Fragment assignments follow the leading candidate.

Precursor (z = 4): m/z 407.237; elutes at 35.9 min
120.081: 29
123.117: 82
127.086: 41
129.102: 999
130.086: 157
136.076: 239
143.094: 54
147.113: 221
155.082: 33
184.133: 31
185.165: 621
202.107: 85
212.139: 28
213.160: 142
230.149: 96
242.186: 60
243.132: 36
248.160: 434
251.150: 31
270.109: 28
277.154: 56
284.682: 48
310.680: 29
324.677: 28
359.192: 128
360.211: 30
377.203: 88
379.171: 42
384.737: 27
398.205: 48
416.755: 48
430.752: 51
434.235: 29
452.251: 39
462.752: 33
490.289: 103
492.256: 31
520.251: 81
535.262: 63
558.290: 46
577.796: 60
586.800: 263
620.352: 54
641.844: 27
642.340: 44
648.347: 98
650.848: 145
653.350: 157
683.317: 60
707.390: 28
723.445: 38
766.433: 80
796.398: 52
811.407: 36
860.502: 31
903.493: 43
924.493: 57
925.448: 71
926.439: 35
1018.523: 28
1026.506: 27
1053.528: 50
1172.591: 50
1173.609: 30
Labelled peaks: 127.086 (internal-GP-CO), 129.102 (y1-H2O+), 130.086 (y1-NH3+), 136.076 (imm Y), 147.113 (y1+), 155.082 (internal-GP), 185.165 (a2+), 213.160 (b2+), 230.149 (y2-H2O+), 242.186 (internal-LK), 243.132 (internal-LE), 248.160 (y2+), 251.150 (internal-HL), 270.109 (internal-GPD), 277.154 (internal-LY), 359.192 (y3-H2O+), 377.203 (y3+), 398.205 (internal-KGPD), 430.752 (b8++), 434.235 (y11+++), 452.251 (y7++), 490.289 (y4+), 558.290 (y9++), 577.796 (y10-H2O++), 586.800 (y10++), 641.844 (y11-H2O++), 642.340 (y11-NH3++), 650.848 (y11++), 653.350 (y5+), 707.390 (y12++), 723.445 (b7+), 766.433 (y6+), 860.502 (b8+), 903.493 (y7+), 1018.523 (y8+), 1172.591 (y10+)
Proposed peptide: LVLKGPDHLYLETK, probability 0.99
Bond coverage: 12 of 13 | Taxon: Homo sapiens | Order not fixed by the main ion series: L1-V2

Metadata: Sample organism: Homo sapiens. Conditions of this sample: strain: primary adipose-derived stem cells; medium: StemPro E8 serum- and albumin-free medium; time: 24 h preconditioning; method: nanoUPLC C18 reversed phase, Q Exactive Plus, positive mode, label-free. Protease for the digest: trypsin. Fragment ions were generated by HCD.